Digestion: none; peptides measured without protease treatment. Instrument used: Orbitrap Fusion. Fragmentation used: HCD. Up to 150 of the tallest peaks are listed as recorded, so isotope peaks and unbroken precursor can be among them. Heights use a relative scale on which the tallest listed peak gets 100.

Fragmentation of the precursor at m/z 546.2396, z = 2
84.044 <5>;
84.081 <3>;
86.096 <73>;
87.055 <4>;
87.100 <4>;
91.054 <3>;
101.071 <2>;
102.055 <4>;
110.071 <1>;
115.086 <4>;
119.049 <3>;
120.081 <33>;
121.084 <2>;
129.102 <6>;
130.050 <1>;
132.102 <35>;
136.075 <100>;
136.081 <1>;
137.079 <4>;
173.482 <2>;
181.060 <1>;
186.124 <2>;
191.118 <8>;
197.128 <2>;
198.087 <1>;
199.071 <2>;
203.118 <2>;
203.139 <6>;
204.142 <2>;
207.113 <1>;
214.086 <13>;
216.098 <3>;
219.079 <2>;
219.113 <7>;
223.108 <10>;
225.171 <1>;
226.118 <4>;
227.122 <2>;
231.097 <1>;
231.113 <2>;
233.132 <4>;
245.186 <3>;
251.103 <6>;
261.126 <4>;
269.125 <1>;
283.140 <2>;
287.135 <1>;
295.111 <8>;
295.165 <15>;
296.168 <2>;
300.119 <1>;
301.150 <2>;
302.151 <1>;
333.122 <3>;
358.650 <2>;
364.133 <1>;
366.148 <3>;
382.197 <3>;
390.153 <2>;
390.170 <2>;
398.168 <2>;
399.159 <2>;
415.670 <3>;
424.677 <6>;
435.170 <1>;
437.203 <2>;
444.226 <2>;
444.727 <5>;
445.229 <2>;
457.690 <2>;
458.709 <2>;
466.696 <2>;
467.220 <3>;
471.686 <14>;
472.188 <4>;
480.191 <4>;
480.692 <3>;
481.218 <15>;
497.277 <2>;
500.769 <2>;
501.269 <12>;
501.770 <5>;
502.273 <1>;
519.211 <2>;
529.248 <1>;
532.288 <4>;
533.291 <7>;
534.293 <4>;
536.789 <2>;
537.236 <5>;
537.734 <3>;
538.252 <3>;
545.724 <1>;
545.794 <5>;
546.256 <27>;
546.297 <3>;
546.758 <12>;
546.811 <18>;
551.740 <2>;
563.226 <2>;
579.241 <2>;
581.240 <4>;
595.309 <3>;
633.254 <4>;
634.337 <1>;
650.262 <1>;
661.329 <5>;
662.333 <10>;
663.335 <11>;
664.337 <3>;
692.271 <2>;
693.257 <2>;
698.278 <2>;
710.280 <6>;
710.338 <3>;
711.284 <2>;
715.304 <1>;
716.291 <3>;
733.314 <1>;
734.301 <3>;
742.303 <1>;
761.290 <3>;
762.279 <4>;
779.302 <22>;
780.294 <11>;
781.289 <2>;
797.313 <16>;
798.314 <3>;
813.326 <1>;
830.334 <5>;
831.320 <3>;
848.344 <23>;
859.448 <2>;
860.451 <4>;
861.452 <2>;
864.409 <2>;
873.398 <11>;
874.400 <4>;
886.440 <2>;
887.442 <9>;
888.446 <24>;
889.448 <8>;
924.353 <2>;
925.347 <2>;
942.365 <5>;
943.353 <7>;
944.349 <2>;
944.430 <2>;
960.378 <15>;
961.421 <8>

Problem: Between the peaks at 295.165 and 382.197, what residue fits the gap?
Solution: The step is 87.032; serine (S) has residue mass 87.032 and matches it.

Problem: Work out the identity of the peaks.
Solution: 132.102 y1; 295.165 y2; 382.197 y3; 295.111 b2; 366.148 b3; 480.191 b4; 581.240 b5; 710.280 b6; 797.313 b7; 960.378 b8; 231.113 b2-CH4SO; 302.151 b3-CH4SO; 563.226 b5-H2O; 692.271 b6-H2O; 693.257 b6-NH3; 733.314 b7-CH4SO; 779.302 b7-H2O; 780.294 b7-NH3; 942.365 b8-H2O; 943.353 b8-NH3; 537.236 precursor-H2O 2+; 198.087 int. NT-H2O; 216.098 int. NT; 219.079 int. M[Oxidation]A; 223.108 int. SY-CO; 231.097 int. TE; 251.103 int. SY; 269.125 int. ANT-H2O; 287.135 int. ANT; 333.122 int. M[Oxidation]AN; 84.044 immonium E-H2O; 86.096 immonium L/I; 87.055 immonium N; 102.055 immonium E; 120.081 immonium F; 136.075 immonium Y; 87.100 immonium L/I iso1; 121.084 immonium F iso1; 137.079 immonium Y iso1; 296.168 y2 iso1; 537.734 precursor-H2O 2+ iso1; 711.284 b6 iso1; 798.314 b7 iso1; 944.349 b8-NH3 iso1

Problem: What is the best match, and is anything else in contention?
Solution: FM[Oxidation]ANTESYL
Estimated confidence: 0.99
Could also be: -
Likely interfering peptide: M[Oxidation]LEENTNIL, charge 2, m/z 546.77; its peaks: 245.186 y2; 261.126 b2; 390.170 b3; 519.211 b4; 633.254 b5; 734.301 b6; 848.344 b7